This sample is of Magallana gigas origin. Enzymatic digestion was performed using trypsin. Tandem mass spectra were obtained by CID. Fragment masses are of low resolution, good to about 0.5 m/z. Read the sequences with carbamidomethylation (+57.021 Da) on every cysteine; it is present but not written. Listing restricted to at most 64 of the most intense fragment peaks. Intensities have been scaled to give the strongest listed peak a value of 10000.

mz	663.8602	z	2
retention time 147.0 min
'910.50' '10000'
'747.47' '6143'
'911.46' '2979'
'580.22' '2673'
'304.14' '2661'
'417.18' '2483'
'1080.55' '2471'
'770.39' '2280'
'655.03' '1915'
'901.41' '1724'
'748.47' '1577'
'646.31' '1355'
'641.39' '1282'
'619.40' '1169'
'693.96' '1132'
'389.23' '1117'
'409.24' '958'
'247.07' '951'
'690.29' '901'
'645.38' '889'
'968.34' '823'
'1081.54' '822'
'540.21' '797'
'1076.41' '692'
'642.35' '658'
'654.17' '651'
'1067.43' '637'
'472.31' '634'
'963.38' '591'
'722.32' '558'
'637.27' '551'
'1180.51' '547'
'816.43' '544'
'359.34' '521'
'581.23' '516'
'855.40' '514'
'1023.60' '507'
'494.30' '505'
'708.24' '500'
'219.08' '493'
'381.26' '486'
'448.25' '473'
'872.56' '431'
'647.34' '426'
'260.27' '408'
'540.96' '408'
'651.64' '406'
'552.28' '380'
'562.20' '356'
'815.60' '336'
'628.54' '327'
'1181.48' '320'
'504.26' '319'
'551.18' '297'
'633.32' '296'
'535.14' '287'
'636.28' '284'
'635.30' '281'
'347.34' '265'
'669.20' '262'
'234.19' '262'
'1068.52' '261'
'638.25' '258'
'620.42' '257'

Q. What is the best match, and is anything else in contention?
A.
  DMGLYGAFIVLK (very high, 99%)

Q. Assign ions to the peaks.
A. 260.27 y2+, 359.34 y3+, 472.31 y4+, 619.40 y5+, 747.47 y7+, 910.50 y8+, 1023.60 y9+, 1080.55 y10+, 247.07 b2+, 304.14 b3+, 417.18 b4+, 580.22 b5+, 637.27 b6+, 708.24 b7+, 855.40 b8+, 968.34 b9+, 1067.43 b10+, 1180.51 b11+, 562.20 b5-H2O+, 219.08 a2+, 389.23 a4+, 552.28 a5+, 690.29 b7-H2O+ or y6+, 655.03 precursor-H2O++, 581.23 b5+ isotope, 620.42 y5+ isotope, 638.25 b6+ isotope, 748.47 y7+ isotope, 911.46 y8+ isotope, 1068.52 b10+ isotope, 1081.54 y10+ isotope, 1181.48 b11+ isotope

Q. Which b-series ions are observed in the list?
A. b2, b3, b4, b5, b6, b7, b8, b9, b10 and b11.

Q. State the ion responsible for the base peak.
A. The signal at m/z 910.50 is annotated y8+: the last 8 residues (YGAFIVLK), charge 1+.